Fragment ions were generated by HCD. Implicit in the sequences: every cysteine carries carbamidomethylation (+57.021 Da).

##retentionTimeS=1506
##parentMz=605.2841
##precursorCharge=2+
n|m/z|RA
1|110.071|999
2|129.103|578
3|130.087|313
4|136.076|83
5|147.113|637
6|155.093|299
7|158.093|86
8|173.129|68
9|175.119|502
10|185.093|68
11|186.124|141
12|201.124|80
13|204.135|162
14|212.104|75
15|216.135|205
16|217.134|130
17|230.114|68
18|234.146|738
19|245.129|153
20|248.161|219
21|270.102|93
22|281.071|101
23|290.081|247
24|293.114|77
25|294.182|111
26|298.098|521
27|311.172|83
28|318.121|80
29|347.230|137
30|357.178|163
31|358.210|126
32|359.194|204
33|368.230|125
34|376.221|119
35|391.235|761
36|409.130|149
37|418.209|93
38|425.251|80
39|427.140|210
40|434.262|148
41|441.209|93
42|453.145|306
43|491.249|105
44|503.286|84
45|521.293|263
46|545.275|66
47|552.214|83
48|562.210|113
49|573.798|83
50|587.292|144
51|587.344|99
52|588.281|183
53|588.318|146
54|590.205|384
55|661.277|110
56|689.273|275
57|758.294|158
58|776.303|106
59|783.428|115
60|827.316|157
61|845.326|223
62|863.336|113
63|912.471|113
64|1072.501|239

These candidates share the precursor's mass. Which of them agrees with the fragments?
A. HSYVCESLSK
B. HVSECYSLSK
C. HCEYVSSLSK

C fits best.

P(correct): 0.99
What each peak is: 110.07 -> H immonium, 129.10 -> y_1-H2O, 130.09 -> y_1-NH3, 136.08 -> Y immonium, 147.11 -> y_1, 173.13 -> SL-CO internal, 201.12 -> SL internal, 216.14 -> y_2-H2O, 234.15 -> y_2, 270.10 -> a_2, 290.08 -> CE internal, 293.11 -> EY internal, 298.10 -> b_2, 347.23 -> y_3, 409.13 -> b_3-H2O, 427.14 -> b_3, 434.26 -> y_4, 453.15 -> CEY internal, 503.29 -> y_5-H2O, 521.29 -> y_5, 552.21 -> CEYV internal, 562.21 -> a_4, 590.21 -> b_4, 661.28 -> a_5, 689.27 -> b_5, 758.29 -> b_6-H2O, 776.30 -> b_6, 783.43 -> y_7, 845.33 -> b_7-H2O, 863.34 -> b_7, 912.47 -> y_8, 1072.50 -> y_9